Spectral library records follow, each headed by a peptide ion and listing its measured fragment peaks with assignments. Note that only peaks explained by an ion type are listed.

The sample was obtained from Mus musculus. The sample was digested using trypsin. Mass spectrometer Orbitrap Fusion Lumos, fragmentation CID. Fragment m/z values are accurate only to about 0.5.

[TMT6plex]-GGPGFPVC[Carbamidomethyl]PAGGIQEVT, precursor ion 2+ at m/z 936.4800
- 1528.8 (5) = y(15)
- 1524.9 (6) = b(14)
- 1397.8 (10) = b(13)+i
- 1396.8 (33) = b(13)
- 1283.6 (4) = b(12)
- 1228.7 (25) = y(12)+i
- 1227.7 (87) = y(12)
- 1226.7 (9) = b(11)
- 1170.7 (7) = b(10)+i
- 1169.7 (22) = b(10)
- 1112.7 (4) = y(11)-18
- 1032.6 (17) = y(10)+i
- 1031.5 (64) = y(10)
- 1002.5 (12) = b(8)+i
- 1001.6 (60) = b(8)
- 872.6 (13) = y(9)+i
- 871.5 (37) = y(9)
- 842.6 (17) = b(7)+i
- 841.6 (84) = b(7)
- 703.4 (5) = y(7)
- 685.5 (11) = y(7)-18
- 646.4 (15) = y(6)
- 645.4 (100) = b(5)
- 617.4 (14) = a(5)
- 498.4 (5) = b(4)
- 476.3 (5) = y(4)
ID confidence: almost certain, 99%